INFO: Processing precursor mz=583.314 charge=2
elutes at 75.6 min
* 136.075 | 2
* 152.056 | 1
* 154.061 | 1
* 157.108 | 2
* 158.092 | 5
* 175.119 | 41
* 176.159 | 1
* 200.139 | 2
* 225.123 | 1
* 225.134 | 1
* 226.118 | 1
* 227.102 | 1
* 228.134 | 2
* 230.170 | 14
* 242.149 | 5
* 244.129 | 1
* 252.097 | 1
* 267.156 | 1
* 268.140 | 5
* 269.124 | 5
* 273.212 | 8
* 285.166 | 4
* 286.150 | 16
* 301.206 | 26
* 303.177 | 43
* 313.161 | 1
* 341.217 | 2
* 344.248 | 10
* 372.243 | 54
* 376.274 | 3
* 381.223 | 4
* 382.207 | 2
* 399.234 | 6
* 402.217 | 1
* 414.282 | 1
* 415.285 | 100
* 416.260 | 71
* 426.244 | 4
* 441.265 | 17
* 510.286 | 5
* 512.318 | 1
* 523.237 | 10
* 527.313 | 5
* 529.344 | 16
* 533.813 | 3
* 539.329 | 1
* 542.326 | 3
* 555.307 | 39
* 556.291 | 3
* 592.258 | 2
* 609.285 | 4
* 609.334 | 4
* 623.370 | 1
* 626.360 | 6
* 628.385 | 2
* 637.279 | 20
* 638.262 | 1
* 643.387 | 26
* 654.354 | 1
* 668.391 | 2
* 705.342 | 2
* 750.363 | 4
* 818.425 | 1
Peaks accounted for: y1 +R = 175.119, y2 +Q = 303.177, y3 +L = 416.260, y4 +L = 529.344, y5 +N = 643.387, b1 +[TMT6plex]-A = 301.206, b2 +A = 372.243, b3 +C[Trioxidation] = 523.237, b4 +N = 637.279, b5 +L = 750.363, y1-H2O = 157.108, y1-NH3 = 158.092, y2-H2O = 285.166, y2-NH3 = 286.150, y3-NH3 = 399.234, y4-NH3 = 512.318, y5-NH3 = 626.360, a1 = 273.212, a2 = 344.248, a4 = 609.285, internal NL-CO = 200.139, internal NL = 228.134, internal LQ = 242.149, internal NLL = 341.217, intact tag = 230.170
Putative IDs:
* [TMT6plex]-AAC[Trioxidation]NLLQR (prob. 0.90)
Mods: a TMT 6/10/11-plex tag on the N-terminus and trioxidation on C3 | Chemical formula: C44[13C]4H85N14[15N]O16S | Intensity explained: 63% | Cleavages seen: 7 of 7 | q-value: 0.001 | Precursor neutral mass: 1164.613 Da | Stretches of unproven order: none

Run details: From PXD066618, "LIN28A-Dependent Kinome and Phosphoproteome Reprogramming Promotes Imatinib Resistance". The origin of the sample is Homo sapiens. The study compares the proteome and phosphoproteome of the K562 chronic myeloid leukemia cell line with an imatinib-resistant derivative (ImR), cultured with or without imatinib, to find mediators of tyrosine kinase inhibitor resistance. Further TMT plexes compare ImR cells with LIN28A shRNA knockdown against scrambled control, and K562 cells overexpressing LIN28A against empty vector. Each run is a high-pH fraction of one multiplexed TMT-11plex pool, so conditions are mixed within each run. Sample details: material: cells; medium: IMDM with GlutaMAX and 10% fetal bovine serum; extract: pSer/pThr phosphopeptides (Ti4+-IMAC). The digest was prepared with trypsin. Instrument: Q Exactive Plus (fragmentation by HCD).